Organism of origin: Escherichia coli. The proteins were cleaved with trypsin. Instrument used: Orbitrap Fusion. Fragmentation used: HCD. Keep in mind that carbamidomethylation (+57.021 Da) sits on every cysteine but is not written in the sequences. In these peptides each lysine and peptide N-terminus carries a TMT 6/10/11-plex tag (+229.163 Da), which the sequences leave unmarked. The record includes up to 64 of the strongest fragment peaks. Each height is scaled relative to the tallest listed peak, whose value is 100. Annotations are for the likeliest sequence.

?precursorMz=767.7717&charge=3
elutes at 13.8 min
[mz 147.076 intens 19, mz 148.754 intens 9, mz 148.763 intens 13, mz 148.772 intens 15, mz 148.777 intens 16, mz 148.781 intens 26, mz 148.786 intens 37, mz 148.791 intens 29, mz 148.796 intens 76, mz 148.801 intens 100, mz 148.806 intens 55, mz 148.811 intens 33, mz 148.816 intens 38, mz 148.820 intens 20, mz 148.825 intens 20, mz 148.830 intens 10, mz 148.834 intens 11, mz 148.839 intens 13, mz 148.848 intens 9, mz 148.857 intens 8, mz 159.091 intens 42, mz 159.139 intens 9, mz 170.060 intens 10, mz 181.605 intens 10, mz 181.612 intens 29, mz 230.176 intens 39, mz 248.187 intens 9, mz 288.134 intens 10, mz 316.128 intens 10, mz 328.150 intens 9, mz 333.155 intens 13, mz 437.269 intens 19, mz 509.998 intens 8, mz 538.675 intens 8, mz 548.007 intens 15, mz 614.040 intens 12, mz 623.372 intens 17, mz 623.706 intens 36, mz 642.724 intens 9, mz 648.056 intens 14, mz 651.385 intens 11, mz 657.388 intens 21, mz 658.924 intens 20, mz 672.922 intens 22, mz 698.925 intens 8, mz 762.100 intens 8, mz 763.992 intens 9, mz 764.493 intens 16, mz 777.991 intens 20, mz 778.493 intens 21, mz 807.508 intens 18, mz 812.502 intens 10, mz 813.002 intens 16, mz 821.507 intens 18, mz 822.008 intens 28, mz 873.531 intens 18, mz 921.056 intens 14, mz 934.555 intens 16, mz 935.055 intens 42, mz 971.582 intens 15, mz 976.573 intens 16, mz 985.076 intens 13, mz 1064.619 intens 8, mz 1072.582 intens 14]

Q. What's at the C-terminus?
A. Glutamine, written Q.

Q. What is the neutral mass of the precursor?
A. Applying (m/z − 1.00728) × 3 yields 2300.293 Da.

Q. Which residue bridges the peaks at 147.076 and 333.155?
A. That is a gap of 186.079, so it matches tryptophan (W) (residue mass 186.079).

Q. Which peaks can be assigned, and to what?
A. 147.076 y1 | 333.155 y2 | 873.531 b4 | 437.269 b4^2 | 672.922 b6^2 | 777.991 b8^2 | 821.507 b9^2 | 934.555 b11^2 | 985.076 b12^2 | 316.128 y2-NH3 | 812.502 b9-H2O^2 | 813.002 b9-NH3^2 | 976.573 b12-NH3^2 | 762.100 precursor-NH3^3 | 159.091 imm W | 778.493 b8^2 M+1 | 822.008 b9^2 M+1

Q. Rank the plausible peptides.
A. GKNDNKPLSPETWQ
Probability correct: 99%